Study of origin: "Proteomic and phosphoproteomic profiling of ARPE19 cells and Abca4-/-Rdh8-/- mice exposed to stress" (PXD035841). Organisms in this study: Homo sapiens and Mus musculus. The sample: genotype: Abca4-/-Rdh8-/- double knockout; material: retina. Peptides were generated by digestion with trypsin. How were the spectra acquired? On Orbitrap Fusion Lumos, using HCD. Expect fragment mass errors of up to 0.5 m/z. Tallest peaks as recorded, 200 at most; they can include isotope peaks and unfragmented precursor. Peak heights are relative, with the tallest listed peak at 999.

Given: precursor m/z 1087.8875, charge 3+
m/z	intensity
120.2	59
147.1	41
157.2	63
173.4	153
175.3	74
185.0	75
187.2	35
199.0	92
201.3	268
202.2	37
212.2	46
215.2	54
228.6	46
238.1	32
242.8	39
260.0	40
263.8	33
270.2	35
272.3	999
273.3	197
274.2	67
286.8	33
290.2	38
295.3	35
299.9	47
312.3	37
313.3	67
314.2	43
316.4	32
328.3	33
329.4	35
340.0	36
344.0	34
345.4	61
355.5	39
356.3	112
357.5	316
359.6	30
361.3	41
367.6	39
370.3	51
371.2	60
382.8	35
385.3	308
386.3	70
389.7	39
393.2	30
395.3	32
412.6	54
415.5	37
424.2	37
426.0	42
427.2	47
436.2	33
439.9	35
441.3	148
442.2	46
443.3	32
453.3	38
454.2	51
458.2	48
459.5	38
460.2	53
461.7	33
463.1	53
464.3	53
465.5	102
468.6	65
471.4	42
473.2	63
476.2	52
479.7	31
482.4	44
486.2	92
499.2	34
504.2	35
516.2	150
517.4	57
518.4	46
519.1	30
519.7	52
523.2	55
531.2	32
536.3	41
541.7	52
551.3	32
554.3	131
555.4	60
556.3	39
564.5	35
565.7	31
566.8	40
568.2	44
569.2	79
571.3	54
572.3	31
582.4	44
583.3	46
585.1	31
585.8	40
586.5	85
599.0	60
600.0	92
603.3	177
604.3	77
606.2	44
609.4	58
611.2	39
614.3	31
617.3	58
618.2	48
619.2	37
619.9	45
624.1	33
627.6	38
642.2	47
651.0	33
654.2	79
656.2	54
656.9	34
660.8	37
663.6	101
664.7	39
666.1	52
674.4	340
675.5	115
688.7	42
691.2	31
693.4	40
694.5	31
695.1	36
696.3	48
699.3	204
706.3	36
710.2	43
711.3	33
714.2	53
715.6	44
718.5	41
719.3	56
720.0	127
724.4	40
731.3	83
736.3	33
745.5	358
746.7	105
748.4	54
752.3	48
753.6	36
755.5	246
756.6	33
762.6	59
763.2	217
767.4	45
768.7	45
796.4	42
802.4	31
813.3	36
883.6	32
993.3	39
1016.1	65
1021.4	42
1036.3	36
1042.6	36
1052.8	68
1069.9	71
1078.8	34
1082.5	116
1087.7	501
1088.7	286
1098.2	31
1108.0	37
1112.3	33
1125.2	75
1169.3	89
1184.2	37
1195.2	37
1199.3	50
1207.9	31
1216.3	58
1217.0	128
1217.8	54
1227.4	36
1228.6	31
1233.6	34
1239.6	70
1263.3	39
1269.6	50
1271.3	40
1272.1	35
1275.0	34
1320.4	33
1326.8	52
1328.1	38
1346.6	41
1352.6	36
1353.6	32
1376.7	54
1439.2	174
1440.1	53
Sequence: TVAIPSGESQIN[Deamidated]QIALNPTGTFLYAASGNAVR
Posterior probability: 0.15
Could also be: TVAIPSGESQ[Deamidated]INQIALNPTGTFLYAASGNAVR [0.10]; TVAIPSGESQINQIALN[Deamidated]PTGTFLYAASGNAVR [0.10]; another sequence or form [0.65]
The fragments leave the site open.
Observed mass: 3260.641 Da
Assigned peaks (first sequence): 345.4 -> y3 +AVR, 173.4 -> y3^2, 516.2 -> y5 +GN, 603.3 -> y6 +S, 674.4 -> y7 +A, 745.5 -> y8 +A, 763.2 -> y15^2, 1439.2 -> y28^2, 201.3 -> b2 +TV, 272.3 -> b3 +A, 385.3 -> b4 +I, 482.4 -> b5 +P, 755.5 -> b8 +SGE, 600.0 -> b12^2, 441.3 -> y4-H2O, 120.2 -> imm F, 386.3 -> b4 13C, 442.2 -> y4-H2O 13C, 517.4 -> y5 13C, 604.3 -> y6 13C, 675.5 -> y7 13C, 746.7 -> y8 13C, 756.6 -> b8 13C